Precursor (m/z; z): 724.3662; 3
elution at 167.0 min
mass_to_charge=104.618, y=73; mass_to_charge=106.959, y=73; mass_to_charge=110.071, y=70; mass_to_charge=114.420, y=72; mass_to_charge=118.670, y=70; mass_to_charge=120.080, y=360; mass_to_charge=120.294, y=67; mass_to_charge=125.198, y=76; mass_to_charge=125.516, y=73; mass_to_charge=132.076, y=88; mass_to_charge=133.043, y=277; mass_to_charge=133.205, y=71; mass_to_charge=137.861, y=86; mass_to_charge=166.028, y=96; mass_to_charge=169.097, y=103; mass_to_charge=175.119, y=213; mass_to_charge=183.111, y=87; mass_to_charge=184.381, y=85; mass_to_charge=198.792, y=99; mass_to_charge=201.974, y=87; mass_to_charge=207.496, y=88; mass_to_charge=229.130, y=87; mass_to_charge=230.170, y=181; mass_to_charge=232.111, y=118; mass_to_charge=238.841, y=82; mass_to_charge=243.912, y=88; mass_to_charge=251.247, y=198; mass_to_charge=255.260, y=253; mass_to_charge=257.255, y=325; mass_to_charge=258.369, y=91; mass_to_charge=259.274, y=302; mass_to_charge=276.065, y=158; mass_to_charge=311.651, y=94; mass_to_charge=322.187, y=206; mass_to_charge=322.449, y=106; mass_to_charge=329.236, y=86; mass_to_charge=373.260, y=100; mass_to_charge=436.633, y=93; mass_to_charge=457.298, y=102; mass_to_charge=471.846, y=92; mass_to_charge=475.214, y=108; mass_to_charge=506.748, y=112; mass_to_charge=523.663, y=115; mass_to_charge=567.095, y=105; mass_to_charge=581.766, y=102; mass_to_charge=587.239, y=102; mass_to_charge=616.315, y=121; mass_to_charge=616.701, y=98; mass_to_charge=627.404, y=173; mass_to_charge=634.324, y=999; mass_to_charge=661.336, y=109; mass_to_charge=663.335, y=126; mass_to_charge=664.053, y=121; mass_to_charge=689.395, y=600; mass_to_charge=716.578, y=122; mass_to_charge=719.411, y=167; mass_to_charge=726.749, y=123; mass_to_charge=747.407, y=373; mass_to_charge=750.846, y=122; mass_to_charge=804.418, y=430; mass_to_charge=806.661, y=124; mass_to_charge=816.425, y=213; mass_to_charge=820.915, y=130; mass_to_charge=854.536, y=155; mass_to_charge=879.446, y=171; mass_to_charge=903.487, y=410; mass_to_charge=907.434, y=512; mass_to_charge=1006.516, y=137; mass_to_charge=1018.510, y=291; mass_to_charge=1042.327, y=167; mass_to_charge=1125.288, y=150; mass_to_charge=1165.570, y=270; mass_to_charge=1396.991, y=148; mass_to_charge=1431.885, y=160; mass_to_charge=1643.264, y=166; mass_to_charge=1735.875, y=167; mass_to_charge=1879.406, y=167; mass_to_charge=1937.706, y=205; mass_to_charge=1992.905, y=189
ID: (+229.16)-DTSTIC(+57.02)VFDVDGTLTAAR (99%)
PTMs: a TMT 6/10/11-plex tag on the N-terminus and carbamidomethylation on C6
Calculated mass: 2170.0779 Da
Precursor mass error: -0.5 ppm
Backbone bonds with an ion: 9 of 17
Species: Mytilus galloprovincialis
Stretches of unproven order: D1-T4, G12-A17
Ion assignments: imm F (120.080) | imm C(cam) (133.043) | y1 (175.119) | y2-NH3 (229.130) | tag ion (230.170) | b4-H2O (616.315) | b4 (634.324) | y7 (689.395) | a5 (719.411) | b5 (747.407) | y8 (804.418) | a6 (879.446) | y9 (903.487) | b6 (907.434) | b7 (1006.516) | y10 (1018.510) | y11 (1165.570)

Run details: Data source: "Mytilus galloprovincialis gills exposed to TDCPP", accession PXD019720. The sample analysed here came from Mytilus galloprovincialis. Sample conditions: run type: fraction series; material: gills; mixed conditions: control, solvent control (acetone) and TDCPP 10 µg/L at 7 and 28 days; extract: high pH reversed-phase peptide fraction; fraction: fraction 4. Digestion was done with trypsin. The instrument in this experiment was LTQ Orbitrap Elite.